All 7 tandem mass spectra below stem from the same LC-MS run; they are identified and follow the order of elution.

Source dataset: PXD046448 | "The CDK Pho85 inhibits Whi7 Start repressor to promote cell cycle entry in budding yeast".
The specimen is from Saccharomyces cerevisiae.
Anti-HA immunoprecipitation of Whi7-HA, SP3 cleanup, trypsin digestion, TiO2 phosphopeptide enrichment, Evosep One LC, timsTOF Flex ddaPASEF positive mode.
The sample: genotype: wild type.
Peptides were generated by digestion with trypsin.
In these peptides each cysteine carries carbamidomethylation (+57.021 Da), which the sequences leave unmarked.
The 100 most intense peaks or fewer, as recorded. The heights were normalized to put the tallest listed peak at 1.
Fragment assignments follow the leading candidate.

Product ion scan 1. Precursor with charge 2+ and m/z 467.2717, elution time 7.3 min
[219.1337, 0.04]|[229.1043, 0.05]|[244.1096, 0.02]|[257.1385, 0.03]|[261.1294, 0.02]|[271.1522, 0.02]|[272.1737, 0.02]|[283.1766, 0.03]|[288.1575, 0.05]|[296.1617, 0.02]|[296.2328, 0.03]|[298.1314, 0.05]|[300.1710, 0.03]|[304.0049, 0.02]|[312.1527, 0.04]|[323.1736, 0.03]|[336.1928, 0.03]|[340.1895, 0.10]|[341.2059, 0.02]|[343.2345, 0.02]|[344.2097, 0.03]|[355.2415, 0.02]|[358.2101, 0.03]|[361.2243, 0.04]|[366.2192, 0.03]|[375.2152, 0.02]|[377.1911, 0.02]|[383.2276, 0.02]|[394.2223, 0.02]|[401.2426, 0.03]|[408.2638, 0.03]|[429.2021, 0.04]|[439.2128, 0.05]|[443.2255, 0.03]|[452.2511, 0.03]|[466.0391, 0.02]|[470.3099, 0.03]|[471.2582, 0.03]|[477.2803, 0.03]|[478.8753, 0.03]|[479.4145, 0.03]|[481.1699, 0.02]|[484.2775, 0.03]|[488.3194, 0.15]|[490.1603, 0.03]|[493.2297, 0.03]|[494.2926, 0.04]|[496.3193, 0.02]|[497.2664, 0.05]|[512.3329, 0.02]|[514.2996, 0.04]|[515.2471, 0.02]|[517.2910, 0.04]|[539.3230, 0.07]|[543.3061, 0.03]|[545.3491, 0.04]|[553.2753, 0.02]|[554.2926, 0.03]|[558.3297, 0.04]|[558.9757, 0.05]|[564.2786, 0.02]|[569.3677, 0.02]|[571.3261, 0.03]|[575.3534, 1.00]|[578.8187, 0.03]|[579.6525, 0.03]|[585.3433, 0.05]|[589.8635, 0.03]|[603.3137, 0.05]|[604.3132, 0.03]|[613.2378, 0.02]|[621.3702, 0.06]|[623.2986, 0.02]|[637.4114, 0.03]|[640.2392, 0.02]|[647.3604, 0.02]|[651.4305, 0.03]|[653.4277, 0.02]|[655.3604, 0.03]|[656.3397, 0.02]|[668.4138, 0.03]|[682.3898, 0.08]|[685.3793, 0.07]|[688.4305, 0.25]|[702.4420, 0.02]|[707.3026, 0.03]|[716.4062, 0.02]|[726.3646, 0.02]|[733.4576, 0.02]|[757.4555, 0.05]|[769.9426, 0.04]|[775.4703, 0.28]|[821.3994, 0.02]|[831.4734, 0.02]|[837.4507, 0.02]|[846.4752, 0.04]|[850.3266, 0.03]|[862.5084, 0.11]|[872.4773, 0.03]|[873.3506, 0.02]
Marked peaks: y5 575.3534, y7 775.4703, y6 688.4305, y4 488.3194, y8 862.5084, int SSI 288.1575, y7-18 757.4555, y5-17 558.3297, y3-17 358.2101, int SISL 401.2426, y4-18 470.3099
Best candidate: ASSISLSLR
How sure: high
Alternatives: none close
PTMs: none; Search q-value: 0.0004; Neutral mass: 932.529 Da

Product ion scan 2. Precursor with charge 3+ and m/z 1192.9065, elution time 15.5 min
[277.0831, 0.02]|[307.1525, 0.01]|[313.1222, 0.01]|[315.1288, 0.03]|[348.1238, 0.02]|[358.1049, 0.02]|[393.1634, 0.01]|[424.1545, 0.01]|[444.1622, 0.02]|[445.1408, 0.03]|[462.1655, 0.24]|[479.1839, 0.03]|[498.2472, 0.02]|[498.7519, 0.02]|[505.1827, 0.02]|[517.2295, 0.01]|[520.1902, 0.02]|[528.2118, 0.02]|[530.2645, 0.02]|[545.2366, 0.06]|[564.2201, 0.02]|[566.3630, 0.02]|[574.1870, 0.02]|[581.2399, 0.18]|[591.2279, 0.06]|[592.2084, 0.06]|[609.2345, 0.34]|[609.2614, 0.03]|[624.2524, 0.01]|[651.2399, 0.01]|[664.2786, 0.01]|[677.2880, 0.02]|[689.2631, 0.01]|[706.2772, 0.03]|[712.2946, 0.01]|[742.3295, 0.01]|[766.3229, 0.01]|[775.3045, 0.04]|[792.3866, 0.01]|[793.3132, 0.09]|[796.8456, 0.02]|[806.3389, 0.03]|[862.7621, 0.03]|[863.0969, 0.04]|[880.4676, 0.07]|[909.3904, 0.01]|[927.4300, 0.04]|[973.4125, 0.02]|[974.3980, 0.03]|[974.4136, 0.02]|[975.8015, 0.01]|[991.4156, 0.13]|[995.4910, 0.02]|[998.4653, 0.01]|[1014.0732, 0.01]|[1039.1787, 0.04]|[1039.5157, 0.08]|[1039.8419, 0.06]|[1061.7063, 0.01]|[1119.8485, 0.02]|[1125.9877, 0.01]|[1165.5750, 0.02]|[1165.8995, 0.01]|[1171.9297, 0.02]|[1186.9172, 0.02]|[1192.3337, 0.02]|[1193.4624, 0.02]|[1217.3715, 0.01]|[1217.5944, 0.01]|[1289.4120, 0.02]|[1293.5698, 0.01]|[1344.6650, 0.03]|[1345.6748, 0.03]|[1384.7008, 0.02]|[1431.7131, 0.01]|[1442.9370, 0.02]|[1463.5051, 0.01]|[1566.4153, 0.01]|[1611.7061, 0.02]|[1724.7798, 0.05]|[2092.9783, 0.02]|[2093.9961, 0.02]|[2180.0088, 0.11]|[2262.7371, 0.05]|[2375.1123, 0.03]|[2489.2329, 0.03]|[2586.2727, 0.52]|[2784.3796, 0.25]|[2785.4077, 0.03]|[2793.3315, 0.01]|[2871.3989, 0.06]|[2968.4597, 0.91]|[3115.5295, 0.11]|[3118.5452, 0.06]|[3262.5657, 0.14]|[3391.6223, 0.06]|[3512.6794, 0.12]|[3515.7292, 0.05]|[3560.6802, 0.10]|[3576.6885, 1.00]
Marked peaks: p 3576.6885, y27 2968.4597, y23 2586.2727, b5 609.2345, y25 2784.3796, b4 462.1655, a5 581.2399, y29 3262.5657, b9 991.4156, y28 3115.5295, y19 2180.0088, b7 793.3132, y7 880.4676, y26 2871.3989, b5-17 592.2084, y30 3391.6223, b5-64 545.2366, b5-18 591.2279, y14 1724.7798, b7-18 775.3045, y22 2489.2329, b4-17 445.1408, y21-17 2375.1123, b3 315.1288, y13^2+ 806.3389, b6 706.2772, b9-17 974.3980, y18 2092.9783, int EM[+15.9949] 277.0831, y8^2+ M+1 498.7519, y18 M+1 2093.9961, y8 995.4910, p-18^3+ 1186.9172, b9-18 973.4125, b4-18 444.1622, y8^2+ 498.2472, y13 1611.7061, int AEM[+15.9949] 348.1238, b6-17 689.2631, int EM[+15.9949]F 424.1545, y17^2+ 998.4653
Best candidate: NAEM[+15.9949]FPSPTPPLVSPTAVIEEENDDSVREFSR
How sure: fairly high
Alternatives: none close
PTMs: oxidation on M4; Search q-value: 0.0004; Neutral mass: 3575.698 Da

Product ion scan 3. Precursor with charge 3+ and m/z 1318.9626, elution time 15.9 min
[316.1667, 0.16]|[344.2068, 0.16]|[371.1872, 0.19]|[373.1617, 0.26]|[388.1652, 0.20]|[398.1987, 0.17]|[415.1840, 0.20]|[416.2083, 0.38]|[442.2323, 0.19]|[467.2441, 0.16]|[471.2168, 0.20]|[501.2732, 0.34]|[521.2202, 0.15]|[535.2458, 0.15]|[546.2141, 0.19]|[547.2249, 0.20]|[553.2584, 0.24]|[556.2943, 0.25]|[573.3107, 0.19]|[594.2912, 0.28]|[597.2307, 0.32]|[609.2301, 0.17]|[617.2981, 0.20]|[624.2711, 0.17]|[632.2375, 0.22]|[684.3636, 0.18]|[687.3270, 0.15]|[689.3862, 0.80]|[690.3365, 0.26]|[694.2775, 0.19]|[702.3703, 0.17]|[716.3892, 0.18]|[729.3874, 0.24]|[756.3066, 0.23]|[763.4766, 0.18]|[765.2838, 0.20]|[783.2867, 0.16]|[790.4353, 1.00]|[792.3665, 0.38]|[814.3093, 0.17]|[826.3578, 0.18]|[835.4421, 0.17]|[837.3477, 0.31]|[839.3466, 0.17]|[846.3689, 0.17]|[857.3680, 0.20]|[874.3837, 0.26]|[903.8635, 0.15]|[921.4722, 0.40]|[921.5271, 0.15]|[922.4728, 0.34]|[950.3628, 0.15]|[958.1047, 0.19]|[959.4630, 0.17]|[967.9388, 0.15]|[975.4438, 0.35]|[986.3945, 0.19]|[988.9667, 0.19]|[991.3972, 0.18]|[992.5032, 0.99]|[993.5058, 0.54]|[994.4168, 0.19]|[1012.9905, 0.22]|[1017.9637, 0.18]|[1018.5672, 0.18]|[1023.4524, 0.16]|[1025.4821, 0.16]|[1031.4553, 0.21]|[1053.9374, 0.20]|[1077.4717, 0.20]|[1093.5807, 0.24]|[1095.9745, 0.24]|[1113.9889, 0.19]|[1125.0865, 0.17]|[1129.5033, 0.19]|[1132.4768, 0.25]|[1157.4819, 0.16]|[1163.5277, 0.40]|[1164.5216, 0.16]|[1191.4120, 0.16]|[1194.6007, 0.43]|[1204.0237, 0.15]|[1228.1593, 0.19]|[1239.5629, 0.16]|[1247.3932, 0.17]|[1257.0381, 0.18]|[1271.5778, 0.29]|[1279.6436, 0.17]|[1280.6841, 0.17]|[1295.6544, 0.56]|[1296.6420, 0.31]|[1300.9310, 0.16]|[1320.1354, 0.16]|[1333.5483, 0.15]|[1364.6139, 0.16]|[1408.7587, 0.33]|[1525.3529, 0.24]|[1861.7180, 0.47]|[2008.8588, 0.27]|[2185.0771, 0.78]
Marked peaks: y8 790.4353, y10 992.5032, y7 689.3862, y13 1295.6544, y10 M+1 993.5058, y12 1194.6007, b11 1163.5277, y9 921.4722, b4 416.2083, b9 975.4438, y9 M+1 922.4728, y14 1408.7587, b8 874.3837, b7-17 756.3066, b8-17 857.3680, b4-18 398.1987, y25-18^2+ 1279.6436, b11 M+1 1164.5216
Best candidate: NSITENNTTTSTDNNTMTTTTTTTITTTAMTSAAELAK
How sure: fairly high
Alternatives: none close
PTMs: none; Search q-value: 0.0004; Neutral mass: 3953.866 Da

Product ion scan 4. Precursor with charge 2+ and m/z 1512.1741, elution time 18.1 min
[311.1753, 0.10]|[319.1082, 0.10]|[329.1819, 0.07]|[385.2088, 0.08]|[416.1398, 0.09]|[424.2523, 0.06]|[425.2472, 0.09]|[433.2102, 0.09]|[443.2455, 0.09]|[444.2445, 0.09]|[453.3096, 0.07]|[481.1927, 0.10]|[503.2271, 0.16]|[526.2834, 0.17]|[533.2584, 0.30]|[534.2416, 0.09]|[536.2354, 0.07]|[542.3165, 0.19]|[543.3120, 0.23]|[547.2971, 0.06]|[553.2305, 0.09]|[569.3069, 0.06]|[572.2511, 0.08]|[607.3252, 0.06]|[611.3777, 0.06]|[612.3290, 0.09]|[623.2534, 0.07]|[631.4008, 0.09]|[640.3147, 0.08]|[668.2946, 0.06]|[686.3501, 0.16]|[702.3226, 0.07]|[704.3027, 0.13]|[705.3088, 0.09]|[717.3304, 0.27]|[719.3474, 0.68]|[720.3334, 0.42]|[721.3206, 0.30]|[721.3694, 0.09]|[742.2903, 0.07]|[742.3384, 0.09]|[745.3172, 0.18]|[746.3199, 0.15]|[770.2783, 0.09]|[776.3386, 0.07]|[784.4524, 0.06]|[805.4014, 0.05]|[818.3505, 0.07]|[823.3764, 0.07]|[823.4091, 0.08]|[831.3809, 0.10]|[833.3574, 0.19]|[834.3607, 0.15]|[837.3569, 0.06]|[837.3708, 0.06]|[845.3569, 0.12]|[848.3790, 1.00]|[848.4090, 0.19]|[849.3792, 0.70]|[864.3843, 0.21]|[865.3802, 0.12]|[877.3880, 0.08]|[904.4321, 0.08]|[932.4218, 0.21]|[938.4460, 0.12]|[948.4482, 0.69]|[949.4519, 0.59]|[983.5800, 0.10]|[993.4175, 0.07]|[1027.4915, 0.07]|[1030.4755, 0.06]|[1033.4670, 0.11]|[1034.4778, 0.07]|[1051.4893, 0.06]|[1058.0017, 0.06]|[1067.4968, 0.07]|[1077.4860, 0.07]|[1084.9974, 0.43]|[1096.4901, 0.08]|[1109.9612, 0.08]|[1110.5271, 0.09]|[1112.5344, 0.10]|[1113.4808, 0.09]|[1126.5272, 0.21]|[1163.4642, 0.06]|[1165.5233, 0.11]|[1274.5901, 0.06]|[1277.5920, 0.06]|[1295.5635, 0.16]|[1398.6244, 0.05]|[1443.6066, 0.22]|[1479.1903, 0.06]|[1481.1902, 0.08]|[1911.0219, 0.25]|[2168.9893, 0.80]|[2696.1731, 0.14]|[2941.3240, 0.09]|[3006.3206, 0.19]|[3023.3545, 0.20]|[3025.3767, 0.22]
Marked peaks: y7 848.3790, y7 M+1 849.3792, y6 719.3474, y5 533.2584, b5 543.3120, b8-17 932.4218, p 3023.3545, b7-17 833.3574, b5-17 526.2834, b11-17 1295.5635, b7-17 M+1 834.3607, b9-17 1033.4670, b10 1165.5233, b3-18 311.1753, y9 1110.5271, b4-17 425.2472, y6-17 702.3226, b9-17 M+1 1034.4778, b3 329.1819, b4-18 424.2523, y23^2+ 1398.6244
Best candidate: QVTLTCM[+15.9949]VTDFM[+15.9949]PEDIYVEWTNNGK
How sure: fairly high
Alternatives: none close
PTMs: oxidation on M7 and oxidation on M12; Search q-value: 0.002; Neutral mass: 3022.334 Da

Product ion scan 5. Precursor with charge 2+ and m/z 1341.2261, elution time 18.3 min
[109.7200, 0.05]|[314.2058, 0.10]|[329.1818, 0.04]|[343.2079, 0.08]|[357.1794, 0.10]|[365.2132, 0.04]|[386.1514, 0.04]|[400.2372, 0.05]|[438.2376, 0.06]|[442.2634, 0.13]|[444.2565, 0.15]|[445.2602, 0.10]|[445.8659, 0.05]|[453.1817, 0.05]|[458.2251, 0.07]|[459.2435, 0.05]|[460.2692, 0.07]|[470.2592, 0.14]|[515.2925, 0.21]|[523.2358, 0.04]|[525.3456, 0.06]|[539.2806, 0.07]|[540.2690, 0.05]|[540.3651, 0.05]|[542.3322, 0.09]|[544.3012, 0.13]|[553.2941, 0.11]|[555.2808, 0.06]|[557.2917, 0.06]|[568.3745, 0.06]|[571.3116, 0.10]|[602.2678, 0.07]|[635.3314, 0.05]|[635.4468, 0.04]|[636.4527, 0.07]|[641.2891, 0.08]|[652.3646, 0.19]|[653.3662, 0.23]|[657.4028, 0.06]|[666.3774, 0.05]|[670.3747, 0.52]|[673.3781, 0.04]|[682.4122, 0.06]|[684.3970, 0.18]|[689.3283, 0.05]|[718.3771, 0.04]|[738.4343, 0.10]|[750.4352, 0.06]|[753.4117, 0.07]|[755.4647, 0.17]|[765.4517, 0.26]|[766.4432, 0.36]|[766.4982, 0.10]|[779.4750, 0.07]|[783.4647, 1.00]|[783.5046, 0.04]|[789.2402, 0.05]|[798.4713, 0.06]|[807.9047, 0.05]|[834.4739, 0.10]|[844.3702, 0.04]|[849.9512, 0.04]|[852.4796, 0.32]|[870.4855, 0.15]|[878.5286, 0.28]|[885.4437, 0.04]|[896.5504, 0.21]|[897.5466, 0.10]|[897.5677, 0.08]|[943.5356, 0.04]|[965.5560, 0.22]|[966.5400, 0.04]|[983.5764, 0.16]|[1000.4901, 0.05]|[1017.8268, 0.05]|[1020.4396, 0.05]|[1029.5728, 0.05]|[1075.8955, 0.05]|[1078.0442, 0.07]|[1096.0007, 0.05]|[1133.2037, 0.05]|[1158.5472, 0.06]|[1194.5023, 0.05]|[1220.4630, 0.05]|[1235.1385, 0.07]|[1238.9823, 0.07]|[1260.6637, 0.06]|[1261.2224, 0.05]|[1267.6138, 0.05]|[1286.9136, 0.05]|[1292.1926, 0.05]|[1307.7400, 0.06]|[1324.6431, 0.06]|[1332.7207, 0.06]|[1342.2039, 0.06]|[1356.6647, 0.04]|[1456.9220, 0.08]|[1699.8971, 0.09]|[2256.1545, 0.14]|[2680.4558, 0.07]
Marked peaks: b7 783.4647, b6 670.3747, b7-17 766.4432, b8-18 878.5286, b7-18 765.4517, b9-18 965.5560, y5 515.2925, b8 896.5504, b6-18 652.3646, a7 755.4647, b9 983.5764, y4 444.2565, int INEL 470.2592, int LTIN 442.2634, b8 M+1 897.5466, b3 314.2058, int INE 357.1794, y3 343.2079, int TINE 458.2251, y23^2+ 1235.1385, b12 1307.7400, p-17^2+ 1332.7207, y10 1029.5728, b9-17 966.5400, y13-18 1356.6647, y16^2+ 849.9512, int TIN 329.1818
Best candidate: VLTINELISPNLDTESNSLLATPAR
How sure: fairly high
Alternatives: none close
PTMs: none; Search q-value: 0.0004; Neutral mass: 2680.438 Da

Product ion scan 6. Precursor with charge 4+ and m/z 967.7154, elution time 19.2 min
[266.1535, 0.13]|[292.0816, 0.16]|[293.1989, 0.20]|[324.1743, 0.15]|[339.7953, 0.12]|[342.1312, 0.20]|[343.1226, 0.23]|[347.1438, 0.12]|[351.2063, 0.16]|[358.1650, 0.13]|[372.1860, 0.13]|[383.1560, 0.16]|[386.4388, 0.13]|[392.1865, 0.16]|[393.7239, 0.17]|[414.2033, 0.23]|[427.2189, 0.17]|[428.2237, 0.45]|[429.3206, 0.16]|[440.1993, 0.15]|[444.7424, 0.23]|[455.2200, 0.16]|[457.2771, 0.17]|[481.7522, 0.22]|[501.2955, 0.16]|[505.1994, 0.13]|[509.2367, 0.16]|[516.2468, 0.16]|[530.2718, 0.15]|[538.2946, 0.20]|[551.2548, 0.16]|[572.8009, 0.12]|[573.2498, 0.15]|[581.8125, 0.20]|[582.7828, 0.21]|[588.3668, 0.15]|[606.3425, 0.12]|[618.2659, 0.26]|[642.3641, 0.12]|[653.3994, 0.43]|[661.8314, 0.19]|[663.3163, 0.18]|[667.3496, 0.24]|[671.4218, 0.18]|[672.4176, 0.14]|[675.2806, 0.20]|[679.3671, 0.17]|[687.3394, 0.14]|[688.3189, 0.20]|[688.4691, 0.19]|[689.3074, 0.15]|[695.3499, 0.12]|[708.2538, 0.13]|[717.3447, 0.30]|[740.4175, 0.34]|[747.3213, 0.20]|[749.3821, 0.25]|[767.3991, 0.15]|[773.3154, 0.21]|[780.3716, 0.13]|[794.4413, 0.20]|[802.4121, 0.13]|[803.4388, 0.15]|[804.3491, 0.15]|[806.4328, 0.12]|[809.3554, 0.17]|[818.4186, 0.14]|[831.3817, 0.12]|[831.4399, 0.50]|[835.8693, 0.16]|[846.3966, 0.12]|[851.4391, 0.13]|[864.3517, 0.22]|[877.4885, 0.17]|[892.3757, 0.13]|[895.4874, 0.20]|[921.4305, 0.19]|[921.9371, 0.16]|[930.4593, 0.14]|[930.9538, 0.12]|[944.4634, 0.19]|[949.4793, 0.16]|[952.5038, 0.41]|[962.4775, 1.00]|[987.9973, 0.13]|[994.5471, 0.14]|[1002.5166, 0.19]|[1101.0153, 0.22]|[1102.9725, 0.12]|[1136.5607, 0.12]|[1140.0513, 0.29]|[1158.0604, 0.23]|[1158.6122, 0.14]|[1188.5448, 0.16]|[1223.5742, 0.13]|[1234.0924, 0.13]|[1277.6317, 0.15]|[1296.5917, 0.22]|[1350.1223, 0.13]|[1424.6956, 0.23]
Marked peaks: b8 962.4775, b7 831.4399, b6-18 653.3994, y8 952.5038, int PEDIYV 717.3447, y6-18 749.3821, b12 1424.6956, b8^2+ 481.7522, y7 895.4874, b10^2+ 581.8125, int PED 342.1312, b8-18 944.4634, y15-17^2+ 921.4305, b6 671.4218, b4 457.2771, y7-18 877.4885, int DIY 392.1865, y15-17^2+ M+1 921.9371, int VEWT 516.2468, b11 1277.6317, y6 767.3991, int EDI 358.1650, b10-18^2+ 572.8009, b19^2+ 1136.5607
Best candidate: KQVTLTCMVTDFMPEDIYVEWTNNGKTELNYK
How sure: fairly high
Alternatives: none close
PTMs: only the fixed ones; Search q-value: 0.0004; Neutral mass: 3866.832 Da

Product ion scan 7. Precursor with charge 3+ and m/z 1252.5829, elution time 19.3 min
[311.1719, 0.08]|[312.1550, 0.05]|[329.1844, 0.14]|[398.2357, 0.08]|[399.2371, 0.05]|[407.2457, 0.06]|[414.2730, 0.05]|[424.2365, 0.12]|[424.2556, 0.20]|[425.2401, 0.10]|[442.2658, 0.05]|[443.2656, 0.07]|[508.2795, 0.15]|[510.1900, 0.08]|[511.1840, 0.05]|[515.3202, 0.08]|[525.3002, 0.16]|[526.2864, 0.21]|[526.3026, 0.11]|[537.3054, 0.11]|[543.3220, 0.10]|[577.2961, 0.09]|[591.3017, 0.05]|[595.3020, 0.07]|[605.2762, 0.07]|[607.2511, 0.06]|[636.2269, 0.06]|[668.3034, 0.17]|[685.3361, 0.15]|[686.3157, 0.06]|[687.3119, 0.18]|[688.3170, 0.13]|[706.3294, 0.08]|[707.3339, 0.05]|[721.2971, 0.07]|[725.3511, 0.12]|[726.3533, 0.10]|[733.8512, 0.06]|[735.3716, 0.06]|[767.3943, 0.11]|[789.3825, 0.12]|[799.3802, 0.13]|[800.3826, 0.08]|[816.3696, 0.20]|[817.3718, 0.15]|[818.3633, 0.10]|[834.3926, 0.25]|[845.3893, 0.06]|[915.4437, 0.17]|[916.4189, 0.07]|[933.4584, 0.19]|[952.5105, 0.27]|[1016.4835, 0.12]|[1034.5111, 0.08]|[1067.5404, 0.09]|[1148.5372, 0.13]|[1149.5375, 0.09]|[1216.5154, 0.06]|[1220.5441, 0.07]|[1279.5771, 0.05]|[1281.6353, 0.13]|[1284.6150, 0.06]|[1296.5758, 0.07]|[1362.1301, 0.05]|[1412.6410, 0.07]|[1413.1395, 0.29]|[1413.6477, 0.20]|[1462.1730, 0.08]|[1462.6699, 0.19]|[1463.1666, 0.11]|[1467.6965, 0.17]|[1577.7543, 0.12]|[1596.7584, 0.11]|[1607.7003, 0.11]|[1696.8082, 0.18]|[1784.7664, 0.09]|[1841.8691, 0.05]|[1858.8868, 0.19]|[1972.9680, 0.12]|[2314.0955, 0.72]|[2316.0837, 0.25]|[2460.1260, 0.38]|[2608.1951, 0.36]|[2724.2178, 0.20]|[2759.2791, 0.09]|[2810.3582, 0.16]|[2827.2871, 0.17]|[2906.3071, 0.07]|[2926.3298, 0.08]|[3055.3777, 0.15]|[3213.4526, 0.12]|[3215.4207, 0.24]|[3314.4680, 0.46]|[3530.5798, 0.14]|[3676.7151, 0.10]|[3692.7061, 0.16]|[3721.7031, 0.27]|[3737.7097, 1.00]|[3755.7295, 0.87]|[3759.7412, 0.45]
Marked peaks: p 3755.7295, y27 3314.4680, y20 2460.1260, y8 952.5105, b7 834.3926, b5-17 526.2864, b7-18 816.3696, b4-18 424.2556, y15 1858.8868, b8 933.4584, b8-18 915.4437, y12 1467.6965, b5-18 525.3002, b7-18 M+1 817.3718, b6-18 685.3361, b3 329.1844, y19-17^2+ 1148.5372, y11 1281.6353, y26 3213.4526, y12-18^2+ 725.3511, b9-18 1016.4835, y4 537.3054, y6 767.3943, b5-18 M+1 526.3026, y13 1596.7584, b5 543.3220, b15 1784.7664, y23-64 2759.2791, a5 515.3202, b3-18 311.1719, b9 1034.5111, b11 1296.5758, b8-17 916.4189, b6-17 686.3157, y15-17 1841.8691, a4 414.2730, b3-17 312.1550, b4 442.2658, int TDFM[+15.9949] 511.1840, b11-17 1279.5771
Best candidate: QVTLTCMVTDFM[+15.9949]PEDIYVEWTNNGKTELNYK
How sure: high
Alternatives: none close
PTMs: oxidation on M12; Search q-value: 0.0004; Neutral mass: 3754.727 Da